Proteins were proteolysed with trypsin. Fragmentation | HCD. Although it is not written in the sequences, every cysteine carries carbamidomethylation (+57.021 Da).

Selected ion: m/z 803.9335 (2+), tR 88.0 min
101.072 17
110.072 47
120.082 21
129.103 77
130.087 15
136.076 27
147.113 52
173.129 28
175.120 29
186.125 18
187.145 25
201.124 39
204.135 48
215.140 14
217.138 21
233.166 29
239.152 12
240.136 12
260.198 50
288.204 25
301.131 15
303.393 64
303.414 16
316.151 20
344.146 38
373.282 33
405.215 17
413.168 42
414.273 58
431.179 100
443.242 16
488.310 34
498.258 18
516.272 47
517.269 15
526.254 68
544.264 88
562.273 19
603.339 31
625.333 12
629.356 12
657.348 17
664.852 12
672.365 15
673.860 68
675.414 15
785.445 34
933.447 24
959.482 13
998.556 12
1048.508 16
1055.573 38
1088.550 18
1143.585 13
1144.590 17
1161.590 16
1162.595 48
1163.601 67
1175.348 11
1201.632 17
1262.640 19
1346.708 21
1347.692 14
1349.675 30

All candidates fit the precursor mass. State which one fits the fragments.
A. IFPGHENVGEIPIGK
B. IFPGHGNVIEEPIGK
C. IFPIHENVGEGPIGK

Best fit: B

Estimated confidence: 0.99
Peak labels: 110.072 = Imm-H, 120.082 = Imm-F, 129.103 = y1-H2O, 130.087 = y1-NH3, 147.113 = y1, 186.125 = y2-H2O, 204.135 = y2, 233.166 = a2, 414.273 = y4, 562.273 = int(PGHGNV), 625.333 = y12^2, 664.852 = y13-H2O^2, 672.365 = y6, 673.860 = y13^2, 785.445 = y7, 998.556 = y9, 1055.573 = y10, 1346.708 = y13